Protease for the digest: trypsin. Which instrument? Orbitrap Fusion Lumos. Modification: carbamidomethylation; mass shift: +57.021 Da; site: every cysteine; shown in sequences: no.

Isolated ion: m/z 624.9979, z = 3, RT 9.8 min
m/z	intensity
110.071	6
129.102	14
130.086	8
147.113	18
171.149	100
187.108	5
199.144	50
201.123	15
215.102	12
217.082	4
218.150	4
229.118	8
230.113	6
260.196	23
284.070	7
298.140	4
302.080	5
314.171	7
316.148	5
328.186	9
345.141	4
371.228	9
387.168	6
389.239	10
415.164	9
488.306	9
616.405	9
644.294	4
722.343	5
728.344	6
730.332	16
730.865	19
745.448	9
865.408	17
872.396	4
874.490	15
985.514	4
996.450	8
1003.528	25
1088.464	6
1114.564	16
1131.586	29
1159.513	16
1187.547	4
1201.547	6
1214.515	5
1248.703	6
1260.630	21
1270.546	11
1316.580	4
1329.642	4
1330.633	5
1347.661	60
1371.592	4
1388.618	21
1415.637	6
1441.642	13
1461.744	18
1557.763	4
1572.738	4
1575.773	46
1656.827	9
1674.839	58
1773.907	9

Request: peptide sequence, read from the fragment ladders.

The precursor has m/z 624.9979 and charge 3+, which gives a neutral mass of 1871.972 Da.

y ions read from the C-terminal end; the starting point is water plus a proton (19.018):
y1 147.113: +128.095 = K
y2 260.196: +113.083 = L/I
y3 389.239: +129.043 = E
y4 488.306: +99.067 = V
y5 616.405: +128.099 = K
y6 745.448: +129.043 = E
y7 874.490: +129.042 = E
y8 1003.528: +129.038 = E
y9 1131.586: +128.058 = Q
y10 1260.630: +129.044 = E
y11 1347.661: +87.031 = S
y13 1575.773: +228.112 = a gap (could be D + L/I, or E + V, or M + P, in either order)
y14 1674.839: +99.066 = V
y15 1773.907: +99.068 = V
Whole peptide (MH+) minus the last y ion: 99.07 = V

These singly charged ions give only part of the sequence: VVV{228.112}SEQEEEKVELK. L stands for leucine or isoleucine, which have the same mass.

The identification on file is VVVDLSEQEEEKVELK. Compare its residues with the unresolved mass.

The gap of 228.112 is DL, calculated 228.111.
Calculated mass 1871.973 Da; observed 1871.972 Da.

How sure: 99%
Peak identities: 129.102 [y1-H2O]; 130.086 [y1-NH3]; 147.113 [y1]; 171.149 [a2]; 187.108 [internal-VD-CO]; 199.144 [b2]; 201.123 [internal-LS]; 215.102 [internal-VD]; 217.082 [internal-SE]; 229.118 [internal-DL]; 260.196 [y2]; 298.140 [internal-DLS-H2O]; 314.171 [internal-VVD]; 316.148 [internal-DLS]; 328.186 [internal-VDL]; 345.141 [internal-SEQ]; 371.228 [y3-H2O]; 389.239 [y3]; 488.306 [y4]; 616.405 [y5]; 745.448 [y6]; 874.490 [y7]; 985.514 [y8-H2O]; 1003.528 [y8]; 1114.564 [y9-NH3]; 1131.586 [y9]; 1260.630 [y10]; 1329.642 [y11-H2O]; 1330.633 [y11-NH3]; 1347.661 [y11]; 1557.763 [y13-H2O]; 1575.773 [y13]; 1656.827 [y14-H2O]; 1674.839 [y14]; 1773.907 [y15]